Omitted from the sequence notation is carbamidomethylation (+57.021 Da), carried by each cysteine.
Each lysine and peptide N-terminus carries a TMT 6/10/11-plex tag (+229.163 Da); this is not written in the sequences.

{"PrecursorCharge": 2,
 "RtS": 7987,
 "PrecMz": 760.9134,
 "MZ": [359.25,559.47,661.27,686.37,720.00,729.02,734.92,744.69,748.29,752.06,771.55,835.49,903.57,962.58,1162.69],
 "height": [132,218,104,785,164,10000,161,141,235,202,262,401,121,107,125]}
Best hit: EVIDM[+15.9949]ELSALR
Match confidence: 0.90
Error: +0.2 ppm | Intensity explained: 13% | Cleavages seen: 2 of 10 | Source protein: E3 ubiquitin-protein ligase RNF213 (RNF213, Q63HN8) | Observed mass: 1519.812 Da | Residues whose order the peaks leave open: E1-D4, M5-E6, L7-R11
Fragment ions: 559.47: y5, 686.37: b4, 752.06: prec-H2O(2+), 835.49: y7, 962.58: b6

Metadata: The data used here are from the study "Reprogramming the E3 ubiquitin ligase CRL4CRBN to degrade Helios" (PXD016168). Species sampled: Homo sapiens. Recorded for this sample: run type: fraction series; strain: Jurkat; material: cells; health: T-cell acute lymphoblastic leukemia cell line; time: 4 hours; tmt channels: vehicle (DMSO) x3, ALV1 1 µM, ALV2 1 µM; fraction: 21. The digest was prepared with trypsin. For these measurements the instrument was Orbitrap Fusion Lumos and fragmentation was done by CID. Fragment tolerance: 0.5 m/z.